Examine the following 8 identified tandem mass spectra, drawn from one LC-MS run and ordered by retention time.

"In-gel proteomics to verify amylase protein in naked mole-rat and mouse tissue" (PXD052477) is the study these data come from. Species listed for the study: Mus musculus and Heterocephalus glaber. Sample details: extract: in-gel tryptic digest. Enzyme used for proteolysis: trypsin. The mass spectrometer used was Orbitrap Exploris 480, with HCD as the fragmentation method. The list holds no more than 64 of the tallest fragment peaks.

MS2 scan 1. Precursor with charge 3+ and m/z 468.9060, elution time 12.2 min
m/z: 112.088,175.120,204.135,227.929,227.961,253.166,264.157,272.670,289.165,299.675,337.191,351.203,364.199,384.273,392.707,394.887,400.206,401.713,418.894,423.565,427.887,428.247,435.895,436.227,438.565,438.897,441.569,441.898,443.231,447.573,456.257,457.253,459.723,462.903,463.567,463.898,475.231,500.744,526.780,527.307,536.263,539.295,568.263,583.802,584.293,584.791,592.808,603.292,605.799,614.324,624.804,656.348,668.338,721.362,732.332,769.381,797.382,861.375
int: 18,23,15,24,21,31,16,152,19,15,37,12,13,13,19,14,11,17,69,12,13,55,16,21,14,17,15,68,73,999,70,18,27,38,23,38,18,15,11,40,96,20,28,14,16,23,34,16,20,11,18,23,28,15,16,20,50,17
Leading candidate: LRADM[Oxidation]EEVRNR
Match confidence: 99%
Alternatives: -
Calculated mass: 1403.6939 Da
Mass error: +1.6 ppm
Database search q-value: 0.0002
Organism: Heterocephalus glaber
Peak annotations: Imm-R-NH3 112.088; y1 175.120; b2-NH3 253.166; y4-NH3^2 264.157; y4^2 272.670; y2 289.165; y5^2 337.191; y6-H2O^2 392.707; y6^2 401.713; y7-CH4SO^2 443.231; parent-CH4SO^3 447.573; b4 456.257; parent-H2O^3 462.903; y7^2 475.231; y4-NH3 527.307; y9-CH4SO^2 536.263; b5-CH4SO 539.295; y9^2 568.263; b5 603.292; y5-NH3 656.348; b6-CH4SO 668.338; b6 732.332; b7-CH4SO 797.382; b7 861.375

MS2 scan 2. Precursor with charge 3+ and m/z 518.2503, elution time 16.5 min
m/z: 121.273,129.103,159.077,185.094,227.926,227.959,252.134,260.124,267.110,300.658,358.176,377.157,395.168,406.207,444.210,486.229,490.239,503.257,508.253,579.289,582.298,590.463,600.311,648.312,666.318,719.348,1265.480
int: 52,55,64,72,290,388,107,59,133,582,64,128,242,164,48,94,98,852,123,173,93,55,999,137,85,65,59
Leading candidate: EHQLASATDPPSGSR
Match confidence: 99%
Alternatives: -
Calculated mass: 1551.7277 Da
Mass error: +0.9 ppm
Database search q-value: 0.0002
Organism: Heterocephalus glaber
Peak annotations: internal-AS 159.077; internal-PS 185.094; y5^2 252.134; internal-SAT 260.124; b2 267.110; y6^2 300.658; y7^2 358.176; b3-H2O 377.157; b3 395.168; y4 406.207; y9^2 444.210; y5-NH3 486.229; b4-H2O 490.239; y5 503.257; b4 508.253; b5 579.289; y6-H2O 582.298; y6 600.311; b6-H2O 648.312; b6 666.318; b7-H2O 719.348

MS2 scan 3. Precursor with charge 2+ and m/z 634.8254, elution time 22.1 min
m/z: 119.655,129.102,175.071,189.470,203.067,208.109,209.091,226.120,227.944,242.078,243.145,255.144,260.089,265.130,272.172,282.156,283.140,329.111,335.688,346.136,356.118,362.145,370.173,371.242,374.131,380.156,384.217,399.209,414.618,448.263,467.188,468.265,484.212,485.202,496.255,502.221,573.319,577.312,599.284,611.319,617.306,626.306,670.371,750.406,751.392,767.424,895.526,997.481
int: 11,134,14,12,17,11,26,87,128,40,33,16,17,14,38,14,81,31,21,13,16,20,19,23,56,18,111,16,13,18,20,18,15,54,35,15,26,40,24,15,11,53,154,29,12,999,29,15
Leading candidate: DSGNKPPAMVPR
Match confidence: 99%
Alternatives: -
Calculated mass: 1267.6343 Da
Mass error: +1.5 ppm
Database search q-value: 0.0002
Organism: Heterocephalus glaber
Peak annotations: a2 175.071; b2 203.067; b3-H2O 242.078; internal-NK 243.145; y2-NH3 255.144; b3 260.089; y2 272.172; y6^2 335.688; a4 346.136; b4-H2O 356.118; y3 371.242; b4 374.131; y7^2 384.217; internal-PAMV 399.209; y8^2 448.263; b5-H2O 484.212; b5-NH3 485.202; b5 502.221; y5 573.319; y11^2 577.312; b6 599.284; parent-NH3^2 626.306; y6 670.371; y7-NH3 750.406; y7 767.424; y8 895.526; b10 997.481

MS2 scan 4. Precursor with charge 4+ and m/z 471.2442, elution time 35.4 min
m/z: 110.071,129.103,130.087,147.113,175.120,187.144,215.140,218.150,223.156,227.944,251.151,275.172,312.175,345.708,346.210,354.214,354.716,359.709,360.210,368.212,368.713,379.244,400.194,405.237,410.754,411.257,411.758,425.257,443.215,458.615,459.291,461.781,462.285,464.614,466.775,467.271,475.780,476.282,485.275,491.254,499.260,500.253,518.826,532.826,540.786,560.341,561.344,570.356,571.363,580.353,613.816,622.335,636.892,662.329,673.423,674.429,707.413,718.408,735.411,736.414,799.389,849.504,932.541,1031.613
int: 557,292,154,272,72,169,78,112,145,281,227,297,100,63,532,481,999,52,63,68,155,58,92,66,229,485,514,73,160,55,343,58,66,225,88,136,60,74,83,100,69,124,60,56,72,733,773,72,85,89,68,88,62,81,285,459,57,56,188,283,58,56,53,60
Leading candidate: NRLDYHISVQNVMHR
Match confidence: 90%
Alternatives: -
Calculated mass: 1880.9428 Da
Mass error: +2.6 ppm
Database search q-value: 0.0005
Peak annotations: Imm-H 110.071; y1 175.120; y2 312.175; b6^2 400.194; y3 443.215; b8-H2O^2 491.254; b4 499.260; b8^2 500.253; b9-H2O^2 540.786; b10^2 613.816; b5 662.329; b6 799.389

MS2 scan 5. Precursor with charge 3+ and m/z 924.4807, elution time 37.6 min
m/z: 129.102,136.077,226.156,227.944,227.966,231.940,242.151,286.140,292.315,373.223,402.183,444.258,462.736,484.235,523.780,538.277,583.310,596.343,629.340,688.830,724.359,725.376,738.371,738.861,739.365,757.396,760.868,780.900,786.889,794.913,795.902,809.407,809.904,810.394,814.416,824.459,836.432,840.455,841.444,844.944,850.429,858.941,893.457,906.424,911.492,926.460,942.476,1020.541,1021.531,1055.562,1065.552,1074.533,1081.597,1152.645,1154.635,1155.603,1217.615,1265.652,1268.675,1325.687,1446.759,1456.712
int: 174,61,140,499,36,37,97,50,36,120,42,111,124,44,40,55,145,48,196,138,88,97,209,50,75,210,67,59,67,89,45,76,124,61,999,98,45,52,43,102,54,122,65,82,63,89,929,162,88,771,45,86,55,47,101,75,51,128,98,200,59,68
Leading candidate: AGIPKEEVKEAYMGNVLQGGAGQAPTR
Match confidence: 99%
Alternatives: -
Calculated mass: 2770.4072 Da
Mass error: +4.7 ppm
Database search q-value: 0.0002
Peak annotations: Imm-Y 136.077; internal-PK 226.156; b3 242.151; y3 373.223; internal-MGNV 402.183; y4 444.258; y10-H2O^2 462.736; internal-PKEEV 583.310; b6 596.343; y6 629.340; b7 725.376; y8 757.396; b15^2 809.407; b15^2 iso1 809.904; y16^2 810.394; y9 814.416; b8 824.459; b16-NH3^2 850.429; b16^2 858.941; y10 942.476; y11 1055.562; b10 1081.597; b11 1152.645; y12 1154.635; b23-H2O^2 1155.603; y24^2 1265.652; y13 1268.675; y14 1325.687; y15 1456.712

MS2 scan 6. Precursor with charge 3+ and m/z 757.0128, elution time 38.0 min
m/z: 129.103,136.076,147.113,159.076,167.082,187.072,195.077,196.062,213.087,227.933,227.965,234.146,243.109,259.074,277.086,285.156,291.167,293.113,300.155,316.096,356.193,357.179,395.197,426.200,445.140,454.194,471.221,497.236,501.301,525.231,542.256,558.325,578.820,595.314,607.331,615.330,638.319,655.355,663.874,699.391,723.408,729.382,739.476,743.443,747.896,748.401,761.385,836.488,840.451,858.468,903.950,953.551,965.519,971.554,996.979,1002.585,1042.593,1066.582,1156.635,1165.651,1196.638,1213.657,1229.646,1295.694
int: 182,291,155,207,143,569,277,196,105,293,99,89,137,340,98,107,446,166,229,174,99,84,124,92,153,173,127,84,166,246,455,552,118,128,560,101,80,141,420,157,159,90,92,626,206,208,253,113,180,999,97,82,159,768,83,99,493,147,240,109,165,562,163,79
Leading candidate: EM[Oxidation]GEEGVYEYTEIKTVTM[Oxidation]K
Match confidence: 99%
Alternatives: -
Calculated mass: 2268.0178 Da
Mass error: -0.5 ppm
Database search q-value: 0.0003
Organism: Heterocephalus glaber
Peak annotations: y1-H2O 129.103; Imm-Y 136.076; y1 147.113; b2-CH4SO 213.087; b2-H2O 259.074; b2 277.086; b3-H2O 316.096; y3 395.197; b4-H2O 445.140; y5 595.314; y10^2 615.330; y6 723.408; y12-CH4SO^2 729.382; y12^2 761.385; y7 836.488; y15^2 903.950; y17^2 996.979; y9-CH4SO 1002.585; y9 1066.582; y10-CH4SO 1165.651; y10 1229.646

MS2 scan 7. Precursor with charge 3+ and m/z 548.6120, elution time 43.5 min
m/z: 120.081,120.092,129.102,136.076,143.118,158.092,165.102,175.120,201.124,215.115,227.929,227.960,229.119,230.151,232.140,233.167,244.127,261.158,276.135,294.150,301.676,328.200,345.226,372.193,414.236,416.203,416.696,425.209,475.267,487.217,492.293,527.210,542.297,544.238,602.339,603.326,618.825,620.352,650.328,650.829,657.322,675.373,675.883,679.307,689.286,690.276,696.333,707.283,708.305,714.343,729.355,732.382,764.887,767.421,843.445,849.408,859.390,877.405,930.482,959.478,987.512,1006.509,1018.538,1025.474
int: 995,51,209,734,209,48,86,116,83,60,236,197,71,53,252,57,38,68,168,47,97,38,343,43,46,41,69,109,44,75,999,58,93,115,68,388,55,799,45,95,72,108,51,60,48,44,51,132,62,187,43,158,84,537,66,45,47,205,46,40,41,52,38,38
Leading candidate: GIKDQDGYFQFLGR
Match confidence: 99%
Alternatives: -
Calculated mass: 1642.8104 Da
Mass error: +2.3 ppm
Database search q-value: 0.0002
Organism: Heterocephalus glaber
Peak annotations: Imm-F 120.081; Imm-Y 136.076; a2 143.118; y1-NH3 158.092; y1 175.120; y2-NH3 215.115; y2 232.140; internal-FL-CO 233.167; internal-KD 244.127; internal-FL 261.158; internal-FQ 276.135; y3-NH3 328.200; y3 345.226; b4 414.236; y4-NH3 475.267; internal-KDQD 487.217; y4 492.293; b5 542.297; y5-NH3 603.326; y5 620.352; b6 657.322; b7-H2O 696.333; b7 714.343; y6 767.421; a8 849.408; b8-H2O 859.390; b8 877.405; y7 930.482; y8 987.512

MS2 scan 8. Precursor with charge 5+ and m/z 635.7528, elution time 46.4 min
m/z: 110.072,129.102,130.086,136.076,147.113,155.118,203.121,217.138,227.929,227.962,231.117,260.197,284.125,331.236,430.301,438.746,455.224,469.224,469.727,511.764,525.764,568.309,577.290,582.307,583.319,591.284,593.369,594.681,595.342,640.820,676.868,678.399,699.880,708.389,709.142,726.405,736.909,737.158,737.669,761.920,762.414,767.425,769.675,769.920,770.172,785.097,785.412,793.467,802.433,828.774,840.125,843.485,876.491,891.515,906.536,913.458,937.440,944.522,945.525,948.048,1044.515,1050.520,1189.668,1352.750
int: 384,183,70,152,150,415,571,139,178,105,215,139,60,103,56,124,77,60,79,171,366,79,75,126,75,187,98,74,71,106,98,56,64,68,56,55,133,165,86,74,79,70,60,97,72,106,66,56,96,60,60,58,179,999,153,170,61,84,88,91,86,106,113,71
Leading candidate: VMIGEKIDEQHLPTLDRPIIPADYVAIK
Match confidence: 90%
Alternatives: -
Calculated mass: 3173.7159 Da
Mass error: +3.7 ppm
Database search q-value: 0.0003
Organism: Heterocephalus glaber
Peak annotations: Imm-H 110.072; y1-H2O 129.102; y1-NH3 130.086; Imm-Y 136.076; y1 147.113; a2 203.121; b2 231.117; y2 260.197; internal-PAD 284.125; y3 331.236; y4 430.301; y8^2 438.746; internal-PTLDR 583.319; y5 593.369; y16^3 594.681; b11^2 640.820; y12^2 678.399; y6 708.389; y7-NH3 762.414; y8 876.491; y16^2 891.515; y25^3 944.522; y17^2 948.048; b21-H2O^2 1189.668